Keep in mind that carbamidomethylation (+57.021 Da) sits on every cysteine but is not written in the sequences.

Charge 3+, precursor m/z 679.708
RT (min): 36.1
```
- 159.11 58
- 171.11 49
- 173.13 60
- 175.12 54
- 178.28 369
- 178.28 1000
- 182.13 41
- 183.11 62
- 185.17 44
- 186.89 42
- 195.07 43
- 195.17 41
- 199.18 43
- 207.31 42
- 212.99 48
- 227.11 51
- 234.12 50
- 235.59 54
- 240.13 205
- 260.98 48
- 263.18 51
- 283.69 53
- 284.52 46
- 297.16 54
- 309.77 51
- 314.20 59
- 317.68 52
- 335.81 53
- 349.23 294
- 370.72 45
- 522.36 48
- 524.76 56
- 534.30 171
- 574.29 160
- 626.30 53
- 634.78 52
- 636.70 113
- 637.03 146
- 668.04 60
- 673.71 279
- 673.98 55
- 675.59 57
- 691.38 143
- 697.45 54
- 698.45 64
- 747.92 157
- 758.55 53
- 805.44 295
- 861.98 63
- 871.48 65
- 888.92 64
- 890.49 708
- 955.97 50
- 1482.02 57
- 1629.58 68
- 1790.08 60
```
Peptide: EKGIDLSQVPTGDPLGRVR
Confidence: very likely
Molecular formula: C87H149N27O29; Bond coverage: 9 of 18; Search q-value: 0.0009; Precursor neutral mass: 2036.102 Da
Peaks accounted for: 175.12 (y1), 697.45 (y6), 349.23 (y6²⁺), 534.30 (y10²⁺), 691.38 (y13²⁺), 747.92 (y14²⁺), 805.44 (y15²⁺), 861.98 (y16²⁺), 890.49 (y17²⁺), 636.70 (y18³⁺), 240.13 (b2-H2O), 297.16 (b3-H2O), 673.71 (precursor-H2O³⁺), 637.03 (y18³⁺ M+1)

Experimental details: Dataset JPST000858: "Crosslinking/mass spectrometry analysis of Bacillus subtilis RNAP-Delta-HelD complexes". Experimental condition: organism: Bacillus subtilis; material: purified RNA polymerase complex; genotype: RNAP from helD and rpoE (delta) deletion strain; treatment: delta added; extract: SEC-enriched crosslinked peptides; fraction: SEC fraction 8. Proteolysis was carried out with trypsin. Note that the instrument was Orbitrap Fusion Lumos.